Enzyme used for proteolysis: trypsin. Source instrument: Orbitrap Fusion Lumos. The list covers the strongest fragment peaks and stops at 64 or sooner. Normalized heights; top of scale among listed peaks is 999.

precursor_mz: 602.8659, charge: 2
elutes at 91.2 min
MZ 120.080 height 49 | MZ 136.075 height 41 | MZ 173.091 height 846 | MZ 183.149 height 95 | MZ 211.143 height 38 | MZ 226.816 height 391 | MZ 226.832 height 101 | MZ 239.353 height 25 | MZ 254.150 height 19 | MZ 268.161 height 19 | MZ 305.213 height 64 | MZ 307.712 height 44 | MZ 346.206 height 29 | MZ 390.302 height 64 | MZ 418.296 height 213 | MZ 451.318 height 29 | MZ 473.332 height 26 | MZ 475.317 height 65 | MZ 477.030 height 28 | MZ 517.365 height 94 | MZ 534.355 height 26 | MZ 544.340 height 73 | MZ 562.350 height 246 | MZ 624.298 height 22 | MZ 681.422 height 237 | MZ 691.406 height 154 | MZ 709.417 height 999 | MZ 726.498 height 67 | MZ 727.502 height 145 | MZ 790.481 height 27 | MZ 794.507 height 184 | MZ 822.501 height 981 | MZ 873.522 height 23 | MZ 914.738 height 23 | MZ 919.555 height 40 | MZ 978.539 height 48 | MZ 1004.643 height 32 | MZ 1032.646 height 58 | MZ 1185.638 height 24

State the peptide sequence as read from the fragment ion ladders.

Given a precursor m/z of 602.8659 and a charge of 2+, the neutral mass equals 1203.717 Da.

Series: b; read from: N-terminus; start: a proton (1.007):
b1 418.296: +417.289 = L/I with the terminal +304.21
b2 475.317: +57.021 = G
b3 562.350: +87.033 = S
b4 709.417: +147.067 = F
b5 822.501: +113.084 = L/I
b6 919.555: +97.054 = P
b7 1032.646: +113.091 = L/I
The last b ion falls 154.07 short of MH+ minus water, which corresponds to a gap (could be G + P, in either order)

What the steps support is [+304.2071]-LGSFLPL[154.07]; they leave the rest open. Read L as L or I.

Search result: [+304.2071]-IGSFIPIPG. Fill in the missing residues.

Gap 154.07 -> PG (154.074)
Total: 1203.719 Da calculated, 1203.717 Da from the precursor.

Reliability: confident, 99%
Ion assignments:
  709.417 b4
  822.501 b5
  173.091 y2
  562.350 b3
  681.422 a4
  418.296 b1
  794.507 a5
  691.406 b4-18
  183.149 internal-IP-28
  544.340 b3-18
  475.317 b2
  305.213 tag ion
  390.302 a1
  1032.646 b7
  120.080 imm F
  919.555 b6
  211.143 internal-IP
  1004.643 a7
  534.355 a3